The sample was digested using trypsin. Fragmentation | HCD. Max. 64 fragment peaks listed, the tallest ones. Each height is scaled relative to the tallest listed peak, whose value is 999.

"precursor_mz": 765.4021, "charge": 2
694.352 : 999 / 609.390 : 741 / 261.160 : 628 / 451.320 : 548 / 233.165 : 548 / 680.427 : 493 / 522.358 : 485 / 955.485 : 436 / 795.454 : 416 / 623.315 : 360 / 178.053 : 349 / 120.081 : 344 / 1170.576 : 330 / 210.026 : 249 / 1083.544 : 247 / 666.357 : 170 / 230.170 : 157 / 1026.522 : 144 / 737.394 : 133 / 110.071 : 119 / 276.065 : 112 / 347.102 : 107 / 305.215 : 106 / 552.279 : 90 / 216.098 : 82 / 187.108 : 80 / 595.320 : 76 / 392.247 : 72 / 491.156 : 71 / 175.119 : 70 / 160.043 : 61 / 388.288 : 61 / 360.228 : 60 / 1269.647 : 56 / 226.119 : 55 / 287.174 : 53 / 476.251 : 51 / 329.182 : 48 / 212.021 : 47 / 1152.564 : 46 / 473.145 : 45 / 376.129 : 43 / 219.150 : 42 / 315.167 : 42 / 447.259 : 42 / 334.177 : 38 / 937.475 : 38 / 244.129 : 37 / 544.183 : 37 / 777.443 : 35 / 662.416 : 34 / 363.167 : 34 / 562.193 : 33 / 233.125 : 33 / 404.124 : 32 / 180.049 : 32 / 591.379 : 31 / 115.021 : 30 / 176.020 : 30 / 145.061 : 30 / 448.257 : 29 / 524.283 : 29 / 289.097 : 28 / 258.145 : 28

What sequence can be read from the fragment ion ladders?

For the precursor at m/z 765.4021 in charge state 2+, the neutral mass is 1528.790 Da.

y series, read from the C-terminus, starting from water plus a proton (19.018):
y1 451.320: +432.302 = K(+304.21)
y2 522.358: +71.038 = A
y3 609.390: +87.032 = S
y4 680.427: +71.037 = A
y5 795.454: +115.027 = D
y6 955.485: +160.031 = C(+57.02)
y7 1026.522: +71.037 = A
y8 1083.544: +57.022 = G
y9 1170.576: +87.032 = S
y10 1269.647: +99.071 = V
Last y ion to MH+: 260.15 = possibly F + L/I (order not shown)

Take a proton (1.007) as the start and read the b series from the N-terminus:
b2 261.160: +260.153 = possibly F + L/I (order not shown)
b3 360.228: +99.068 = V
b4 447.259: +87.031 = S

Partial sequence: <gap 260.153>VSGAC[Carbamidomethyl]DASAK[TMTpro].

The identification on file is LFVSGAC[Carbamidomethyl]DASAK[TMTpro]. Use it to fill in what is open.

The gap of 260.153 is LF, calculated 260.152.
The peptide's calculated mass is 1528.788 Da.

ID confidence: 0.99
Assignments:
* 120.081 = immonium F
* 145.061 = internal-SG
* 187.108 = internal-VS
* 216.098 = internal-SGA
* 226.119 = internal-VSG-H2O
* 233.165 = a2
* 244.129 = internal-VSG
* 261.160 = b2
* 276.065 = internal-C[Carbamidomethyl]D
* 289.097 = internal-GAC[Carbamidomethyl]
* 305.215 = whole tag
* 315.167 = internal-VSGA
* 334.177 = internal-FVS
* 347.102 = internal-AC[Carbamidomethyl]D
* 360.228 = b3
* 376.129 = internal-SGAC[Carbamidomethyl]
* 404.124 = internal-GAC[Carbamidomethyl]D
* 447.259 = b4
* 451.320 = y1
* 522.358 = y2
* 591.379 = y3-H2O
* 609.390 = y3
* 662.416 = y4-H2O
* 680.427 = y4
* 777.443 = y5-H2O
* 795.454 = y5
* 937.475 = y6-H2O
* 955.485 = y6
* 1026.522 = y7
* 1083.544 = y8
* 1152.564 = y9-H2O
* 1170.576 = y9
* 1269.647 = y10